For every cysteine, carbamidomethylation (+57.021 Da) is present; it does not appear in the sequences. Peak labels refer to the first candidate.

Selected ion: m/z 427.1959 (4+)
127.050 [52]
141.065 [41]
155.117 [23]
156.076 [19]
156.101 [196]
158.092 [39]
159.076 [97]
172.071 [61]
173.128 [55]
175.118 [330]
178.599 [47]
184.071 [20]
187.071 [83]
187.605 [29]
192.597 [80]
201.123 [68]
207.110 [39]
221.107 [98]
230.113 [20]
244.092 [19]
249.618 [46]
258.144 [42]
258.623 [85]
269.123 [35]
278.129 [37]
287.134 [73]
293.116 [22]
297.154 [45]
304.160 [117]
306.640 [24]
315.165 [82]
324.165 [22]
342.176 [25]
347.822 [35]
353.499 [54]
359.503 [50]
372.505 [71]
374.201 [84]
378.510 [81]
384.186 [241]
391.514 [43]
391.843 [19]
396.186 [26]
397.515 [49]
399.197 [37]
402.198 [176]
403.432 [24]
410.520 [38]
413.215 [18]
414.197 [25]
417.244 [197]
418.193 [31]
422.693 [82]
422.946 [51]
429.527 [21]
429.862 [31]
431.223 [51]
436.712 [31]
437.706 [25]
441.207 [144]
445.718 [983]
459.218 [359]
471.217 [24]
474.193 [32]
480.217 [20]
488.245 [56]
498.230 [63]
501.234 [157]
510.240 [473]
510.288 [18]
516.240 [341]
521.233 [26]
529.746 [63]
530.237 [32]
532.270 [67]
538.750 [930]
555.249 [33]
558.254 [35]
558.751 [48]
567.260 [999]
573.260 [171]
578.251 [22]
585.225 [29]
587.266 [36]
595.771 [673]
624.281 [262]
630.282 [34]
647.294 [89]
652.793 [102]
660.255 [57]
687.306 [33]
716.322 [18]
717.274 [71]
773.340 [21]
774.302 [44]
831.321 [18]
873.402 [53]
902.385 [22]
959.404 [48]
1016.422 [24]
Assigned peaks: no ion series assigned
Proposed peptide: not identified

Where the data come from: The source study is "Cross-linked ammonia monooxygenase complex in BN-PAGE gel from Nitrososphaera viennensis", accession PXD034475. The analysed material came from Nitrososphaera viennensis EN76. Conditions of this sample: strain: EN76; material: membrane protein complex (ammonia monooxygenase band); treatment: DSSO cross-linking; medium: freshwater medium with ammonium chloride and pyruvate, continuous culture; extract: DDM membrane extract, BN-PAGE band 7. Enzymatic digestion was performed using trypsin. Which instrument and fragmentation? Q Exactive HF and HCD.